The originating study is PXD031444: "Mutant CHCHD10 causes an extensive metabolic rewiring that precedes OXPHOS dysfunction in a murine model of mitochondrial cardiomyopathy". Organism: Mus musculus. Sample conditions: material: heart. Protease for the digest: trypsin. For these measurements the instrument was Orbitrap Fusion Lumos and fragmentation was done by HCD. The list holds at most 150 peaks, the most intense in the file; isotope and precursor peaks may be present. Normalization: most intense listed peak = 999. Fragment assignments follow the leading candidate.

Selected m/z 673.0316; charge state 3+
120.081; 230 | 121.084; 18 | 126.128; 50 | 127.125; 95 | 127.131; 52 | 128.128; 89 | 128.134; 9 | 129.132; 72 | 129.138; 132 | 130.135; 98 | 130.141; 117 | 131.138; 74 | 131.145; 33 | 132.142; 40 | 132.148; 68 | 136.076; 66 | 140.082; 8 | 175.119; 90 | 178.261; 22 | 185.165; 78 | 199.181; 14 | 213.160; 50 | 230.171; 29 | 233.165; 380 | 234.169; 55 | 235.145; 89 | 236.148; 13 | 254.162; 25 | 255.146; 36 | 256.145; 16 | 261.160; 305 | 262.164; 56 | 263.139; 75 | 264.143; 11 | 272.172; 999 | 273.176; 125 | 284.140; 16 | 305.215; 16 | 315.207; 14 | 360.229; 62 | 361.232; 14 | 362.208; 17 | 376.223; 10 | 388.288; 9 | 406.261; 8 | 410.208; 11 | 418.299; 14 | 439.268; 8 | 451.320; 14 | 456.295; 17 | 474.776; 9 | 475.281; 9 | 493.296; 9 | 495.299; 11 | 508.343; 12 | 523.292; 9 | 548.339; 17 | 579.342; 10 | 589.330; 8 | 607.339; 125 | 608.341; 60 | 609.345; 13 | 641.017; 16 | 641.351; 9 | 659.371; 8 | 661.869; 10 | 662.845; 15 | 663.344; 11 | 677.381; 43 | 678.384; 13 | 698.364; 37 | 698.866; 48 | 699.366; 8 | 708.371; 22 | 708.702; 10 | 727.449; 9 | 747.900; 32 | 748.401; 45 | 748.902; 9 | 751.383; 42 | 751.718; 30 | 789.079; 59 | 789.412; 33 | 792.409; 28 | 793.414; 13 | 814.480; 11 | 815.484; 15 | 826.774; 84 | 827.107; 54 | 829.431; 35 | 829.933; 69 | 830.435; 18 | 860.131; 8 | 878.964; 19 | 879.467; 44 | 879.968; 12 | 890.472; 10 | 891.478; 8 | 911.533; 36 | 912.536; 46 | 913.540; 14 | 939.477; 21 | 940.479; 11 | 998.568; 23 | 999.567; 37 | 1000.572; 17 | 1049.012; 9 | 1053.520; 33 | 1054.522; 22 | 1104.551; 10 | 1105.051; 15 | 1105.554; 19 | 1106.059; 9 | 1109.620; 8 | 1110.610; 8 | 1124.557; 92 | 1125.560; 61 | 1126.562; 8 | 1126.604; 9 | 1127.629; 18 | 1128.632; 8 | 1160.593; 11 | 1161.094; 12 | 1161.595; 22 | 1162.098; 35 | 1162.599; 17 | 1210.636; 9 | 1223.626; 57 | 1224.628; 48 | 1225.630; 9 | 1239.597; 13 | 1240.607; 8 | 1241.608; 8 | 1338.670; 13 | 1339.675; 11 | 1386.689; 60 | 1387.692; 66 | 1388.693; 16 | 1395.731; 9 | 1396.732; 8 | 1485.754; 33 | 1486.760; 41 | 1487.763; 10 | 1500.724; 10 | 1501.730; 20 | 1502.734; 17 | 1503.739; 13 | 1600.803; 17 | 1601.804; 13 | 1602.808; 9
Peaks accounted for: immonium F at 120.081, immonium F isotope at 121.084, reporter at 126.128, reporter at 127.125, reporter at 127.131, reporter at 128.128, reporter at 128.134, reporter at 129.132, reporter at 129.138, reporter at 130.135, reporter at 130.141, reporter at 131.138, reporter at 131.145, reporter at 132.142, reporter at 132.148, immonium Y at 136.076, y1 at 175.119, LV-CO internal at 185.165, LV internal at 213.160, a2 at 233.165, a2 isotope at 234.169, VY-CO internal at 235.145, VY-CO internal isotope at 236.148, y2-H2O at 254.162, y2-NH3 at 255.146, b2 at 261.160, b2 isotope at 262.164, VY internal at 263.139, VY internal isotope at 264.143, y2 at 272.172, y2 isotope at 273.176, tag ion at 305.215, b3 at 360.229, b3 isotope at 361.232, VYV internal at 362.208, LVY internal at 376.223, y5^2 at 474.776, y5^2 isotope at 475.281, a4 at 495.299, b4 at 523.292, K(+304.21)D internal at 548.339, DEK(+304.21)-H2O internal at 659.371, y8^2 at 662.845, y8^2 isotope at 663.344, DEK(+304.21) internal at 677.381, DEK(+304.21) internal isotope at 678.384, y9^2 at 698.364, y9^2 isotope at 698.866, y9^2 2nd isotope at 699.366, y10^2 at 747.900, y10^2 isotope at 748.401, y10^2 2nd isotope at 748.902, DEK(+304.21)D internal at 792.409, DEK(+304.21)D internal isotope at 793.414, y11^2 at 829.431, y11^2 isotope at 829.933, y11^2 2nd isotope at 830.435, y12^2 at 878.964, y7 at 1210.636, y9 at 1395.731, y9 isotope at 1396.732
Potential peptides:
  FLVYVANFDEK(+304.21)DPR [0.99]
Mods: a TMTpro tag on K11
Elemental formula: C88[13C]7H142N20[15N]2O26
Mass error: +4.4 ppm
Intensity explained: 68%
Bond coverage: 9 of 13
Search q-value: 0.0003
From protein: Rab GDP dissociation inhibitor beta (Gdi2, Q61598)
Location: 143-156
Species: Mus musculus
Neutral mass: 2016.073 Da